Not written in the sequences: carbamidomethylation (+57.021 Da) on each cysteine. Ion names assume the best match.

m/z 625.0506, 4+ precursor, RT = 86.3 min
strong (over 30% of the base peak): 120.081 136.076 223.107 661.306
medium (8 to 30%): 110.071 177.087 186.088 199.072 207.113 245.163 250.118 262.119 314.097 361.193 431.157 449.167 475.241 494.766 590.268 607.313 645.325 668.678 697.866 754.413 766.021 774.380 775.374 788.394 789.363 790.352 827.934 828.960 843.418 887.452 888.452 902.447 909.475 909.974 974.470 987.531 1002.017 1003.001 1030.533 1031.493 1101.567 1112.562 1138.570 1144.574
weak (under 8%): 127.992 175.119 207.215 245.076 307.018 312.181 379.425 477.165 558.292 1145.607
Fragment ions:
  175.119 y1
  312.181 y2
  475.241 y3
  590.268 y4
  661.306 y5
  789.363 y6
  902.447 y7
  1031.493 y8
  1144.574 y9
  697.866 y11²⁺
  754.413 y12²⁺
  827.934 y13²⁺
  909.475 y14²⁺
  1002.017 y16²⁺
  245.076 b2
  314.097 b3-H2O
  477.165 b4-H2O
  186.088 int. AN
  110.071 imm. H
  120.081 imm. F
  136.076 imm. Y
  909.974 y14²⁺ iso1
Likeliest peptide: EDSYANYFIHLLEIQADYHR (prob. 0.99)
Formula: C114H161N29O35
Precursor error: +0.9 ppm
Backbone bonds with an ion: 15 of 19
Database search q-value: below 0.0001
Order taken from the database: E1-D2, S3-Y4, A5-N6, H10-L11

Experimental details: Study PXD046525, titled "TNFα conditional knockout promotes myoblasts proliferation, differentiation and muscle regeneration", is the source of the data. Species sampled: Mus musculus. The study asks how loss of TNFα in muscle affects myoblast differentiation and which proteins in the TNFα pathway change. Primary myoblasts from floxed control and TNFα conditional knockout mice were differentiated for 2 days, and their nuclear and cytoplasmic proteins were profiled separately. Sample details: material: primary myoblasts; genotype: floxed control (Tnf flox); time: 2 days differentiation; extract: cytoplasmic protein fraction. Enzyme used for proteolysis: trypsin. The spectra come from Orbitrap Exploris 480, and fragmentation was by HCD.